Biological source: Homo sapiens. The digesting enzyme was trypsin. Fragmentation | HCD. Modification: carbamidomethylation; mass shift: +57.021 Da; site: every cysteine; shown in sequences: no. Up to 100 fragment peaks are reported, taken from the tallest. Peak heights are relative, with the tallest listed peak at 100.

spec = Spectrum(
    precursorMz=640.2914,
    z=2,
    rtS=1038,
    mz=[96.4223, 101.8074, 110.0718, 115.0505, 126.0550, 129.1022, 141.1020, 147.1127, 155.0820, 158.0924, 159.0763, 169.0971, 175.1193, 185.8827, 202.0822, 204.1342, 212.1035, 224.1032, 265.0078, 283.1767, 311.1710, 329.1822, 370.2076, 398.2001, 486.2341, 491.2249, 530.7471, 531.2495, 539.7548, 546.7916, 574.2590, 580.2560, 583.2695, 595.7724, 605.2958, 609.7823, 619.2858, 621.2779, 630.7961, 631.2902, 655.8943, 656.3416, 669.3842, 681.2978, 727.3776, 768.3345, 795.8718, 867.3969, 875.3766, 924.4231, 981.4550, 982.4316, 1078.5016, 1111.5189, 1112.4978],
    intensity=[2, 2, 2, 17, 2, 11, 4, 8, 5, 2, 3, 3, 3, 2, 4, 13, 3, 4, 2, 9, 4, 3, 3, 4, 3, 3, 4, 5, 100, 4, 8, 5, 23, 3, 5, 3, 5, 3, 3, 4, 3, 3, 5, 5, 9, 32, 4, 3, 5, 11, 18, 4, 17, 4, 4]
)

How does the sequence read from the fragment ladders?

The precursor at m/z 640.2914, charge 2+, has a neutral mass of 1278.568 Da.

y series from the C-terminal end, starting value H2O + H+ (19.018):
y1 147.1127: +128.0949 = K
y2 204.1342: +57.0215 = G
y 580.2560: +376.1218 = an unassigned stretch
y 681.2978: +101.0418 = T
y 768.3345: +87.0367 = S
y 867.3969: +99.0624 = V
y 924.4231: +57.0262 = G
y 981.4550: +57.0319 = G
y 1078.5016: +97.0466 = P
The gap from the last y ion to the whole peptide (MH+) is 201.07, which corresponds to possibly N + S (order not shown)

b ladder as read from the N-terminus, with a proton (1.007) as the base:
b 115.0505: +114.0432 = possibly N, or G + G
b 202.0822: +87.0317 = S

Sequence with mass gaps: [114.0432]SPGGVST[376.1218]GK.

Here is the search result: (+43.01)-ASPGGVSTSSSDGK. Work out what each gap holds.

(+43.01)-A weighs 114.043, for the gap of 114.0432.
SSSD weighs 376.123, for the gap of 376.1218.
Whole peptide: calculated 1278.569 Da, measured 1278.568.

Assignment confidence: firm, 99%
Ions assigned: 115.0505 b1, 129.1022 y1-H2O, 147.1127 y1, 155.0820 internal PG, 202.0822 b2, 204.1342 y2, 212.1035 internal PGG, 311.1710 internal PGGV, 398.2001 internal PGGVS, 491.2249 y11 2+, 530.7471 y12-H2O 2+, 531.2495 y12-H2O 2+ iso1, 539.7548 y12 2+, 574.2590 y13-H2O 2+, 580.2560 y6, 583.2695 y13 2+, 631.2902 precursor-H2O 2+, 681.2978 y7, 768.3345 y8, 867.3969 y9, 924.4231 y10, 981.4550 y11, 1078.5016 y12